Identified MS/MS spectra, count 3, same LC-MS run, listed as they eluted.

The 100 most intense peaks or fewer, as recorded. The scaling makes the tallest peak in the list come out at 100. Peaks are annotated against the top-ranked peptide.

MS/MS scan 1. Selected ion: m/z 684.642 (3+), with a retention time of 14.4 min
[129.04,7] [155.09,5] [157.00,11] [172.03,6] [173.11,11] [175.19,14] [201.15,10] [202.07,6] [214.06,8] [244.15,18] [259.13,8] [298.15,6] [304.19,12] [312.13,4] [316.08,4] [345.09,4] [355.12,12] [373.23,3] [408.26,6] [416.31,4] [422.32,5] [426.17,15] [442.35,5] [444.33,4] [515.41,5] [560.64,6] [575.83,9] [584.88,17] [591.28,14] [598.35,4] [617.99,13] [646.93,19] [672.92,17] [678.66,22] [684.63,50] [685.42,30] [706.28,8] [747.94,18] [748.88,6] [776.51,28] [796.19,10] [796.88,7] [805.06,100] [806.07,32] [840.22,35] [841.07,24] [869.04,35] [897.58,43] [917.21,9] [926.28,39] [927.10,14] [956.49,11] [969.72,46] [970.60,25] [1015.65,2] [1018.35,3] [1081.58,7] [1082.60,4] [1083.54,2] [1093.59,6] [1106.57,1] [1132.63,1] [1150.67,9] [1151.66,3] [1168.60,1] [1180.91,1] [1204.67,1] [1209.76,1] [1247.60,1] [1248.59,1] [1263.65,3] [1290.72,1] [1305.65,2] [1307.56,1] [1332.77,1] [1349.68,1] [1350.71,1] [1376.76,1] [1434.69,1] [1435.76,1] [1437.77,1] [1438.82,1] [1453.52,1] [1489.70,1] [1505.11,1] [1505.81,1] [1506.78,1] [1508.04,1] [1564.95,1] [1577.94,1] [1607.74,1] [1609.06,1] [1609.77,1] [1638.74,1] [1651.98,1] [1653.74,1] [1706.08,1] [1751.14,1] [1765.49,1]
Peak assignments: y1-H2O at 157.00, b3 at 172.03, y1 at 175.19, b4 at 259.13, b5-H2O at 298.15, y2 at 304.19, b5 at 316.08, b6-H2O at 355.12, b6 at 373.23, b7-H2O at 426.17, b7 at 444.33, y17 3+ at 560.64, y10 2+ at 575.83, y5 at 591.28, y21 3+ at 646.93, parent-H2O 3+ at 678.66, y6 at 706.28, y14 2+ at 747.94, y15 2+ at 776.51, y16-H2O 2+ or y16-NH3 2+ at 796.19, y16 2+ at 805.06, y17 2+ at 840.22, y18 2+ at 869.04, y19 2+ at 897.58, y8 at 956.49, y21 2+ at 969.72, y9 at 1093.59, y10 at 1150.67, y10 iso1 at 1151.66, y11 at 1263.65
Call: GGGSGGAGGGSSLGHLHDSAEER
Probability: 0.99
Modifications: none; Chemical formula: C80H126N30O34; Intensity explained: 55%; Protein: Potassium/sodium hyperpolarization-activated cyclic nucleotide-gated channel 4 (Hcn4, O70507)

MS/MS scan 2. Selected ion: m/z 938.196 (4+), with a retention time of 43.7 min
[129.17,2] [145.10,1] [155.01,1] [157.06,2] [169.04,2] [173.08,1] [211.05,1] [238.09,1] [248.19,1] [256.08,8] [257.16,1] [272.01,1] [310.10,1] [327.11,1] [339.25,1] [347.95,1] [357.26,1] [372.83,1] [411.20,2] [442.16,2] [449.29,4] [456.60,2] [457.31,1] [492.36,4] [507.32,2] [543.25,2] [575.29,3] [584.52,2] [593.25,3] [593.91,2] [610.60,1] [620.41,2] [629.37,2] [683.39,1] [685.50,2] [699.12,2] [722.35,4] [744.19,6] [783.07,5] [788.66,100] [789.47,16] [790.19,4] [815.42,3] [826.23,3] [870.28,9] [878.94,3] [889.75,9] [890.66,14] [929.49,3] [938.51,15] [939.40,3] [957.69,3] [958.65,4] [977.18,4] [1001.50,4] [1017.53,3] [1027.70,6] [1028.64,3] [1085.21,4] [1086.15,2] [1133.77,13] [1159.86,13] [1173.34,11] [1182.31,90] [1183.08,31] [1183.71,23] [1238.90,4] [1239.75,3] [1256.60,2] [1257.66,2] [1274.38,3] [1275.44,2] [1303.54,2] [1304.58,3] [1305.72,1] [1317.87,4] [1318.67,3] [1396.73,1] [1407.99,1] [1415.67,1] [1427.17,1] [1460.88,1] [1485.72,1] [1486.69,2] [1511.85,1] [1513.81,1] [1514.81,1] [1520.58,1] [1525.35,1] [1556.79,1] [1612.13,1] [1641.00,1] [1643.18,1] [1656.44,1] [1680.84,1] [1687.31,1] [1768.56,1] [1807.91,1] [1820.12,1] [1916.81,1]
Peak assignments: y1-H2O at 129.17, b3-H2O at 256.08, b5 at 442.16, y4 at 449.29, y19 3+ at 685.50, y13 2+ at 699.12, y7 at 722.35, y22 3+ at 788.66, b9 at 815.42, y23 3+ at 826.23, y25 3+ at 878.94, b19-H2O 2+ at 890.66, y18 2+ at 977.18, b11 at 1017.53, y19 2+ at 1027.70, y20 2+ at 1085.21, y21 2+ at 1133.77, y34 3+ at 1159.86, y22-H2O 2+ at 1173.34, y22 2+ at 1182.31, y23 2+ at 1238.90, y25 2+ at 1317.87
Call: ATTPASTANSDVSAIPPDTPSKEDNEGFVKGTDTSNK
Probability: 0.90
Modifications: none; Chemical formula: C156H249N43O64; Intensity explained: 58%; Protein: C-Jun-amino-terminal kinase-interacting protein 4 (Spag9, Q58A65)

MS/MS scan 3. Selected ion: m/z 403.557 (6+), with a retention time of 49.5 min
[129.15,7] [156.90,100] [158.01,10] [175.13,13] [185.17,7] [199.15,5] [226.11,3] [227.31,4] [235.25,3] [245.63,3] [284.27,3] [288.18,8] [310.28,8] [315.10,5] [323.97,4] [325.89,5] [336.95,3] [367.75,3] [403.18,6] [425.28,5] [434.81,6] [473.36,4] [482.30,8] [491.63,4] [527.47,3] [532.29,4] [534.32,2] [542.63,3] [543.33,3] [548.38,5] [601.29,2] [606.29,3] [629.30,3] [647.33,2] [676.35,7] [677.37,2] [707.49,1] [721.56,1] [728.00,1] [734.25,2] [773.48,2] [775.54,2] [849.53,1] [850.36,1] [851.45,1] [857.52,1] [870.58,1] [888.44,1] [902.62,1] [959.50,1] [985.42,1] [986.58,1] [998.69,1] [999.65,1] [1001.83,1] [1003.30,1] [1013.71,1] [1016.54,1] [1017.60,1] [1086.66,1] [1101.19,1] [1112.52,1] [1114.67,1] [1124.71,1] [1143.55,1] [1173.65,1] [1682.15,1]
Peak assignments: y1 at 175.13, a2 at 185.17, y2 at 288.18, y5 2+ at 310.28, y6 2+ at 367.75, y3 at 425.28, y4 at 482.30, b4 at 532.29, y5-H2O at 601.29, b5 at 647.33, y6 at 734.25, b13-H2O 2+ at 775.54, b9 at 1114.67
Call: IVYRDLKPENILLDDHGHIR
Probability: 0.99
Modifications: none; Chemical formula: C108H174N32O31; Intensity explained: 22%

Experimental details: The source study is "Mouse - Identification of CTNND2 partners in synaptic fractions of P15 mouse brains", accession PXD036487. Taxon: Mus musculus. Protease: trypsin. Acquisition: HCD on Orbitrap Fusion. Low-resolution MS/MS; allow 0.5 m/z on fragment masses.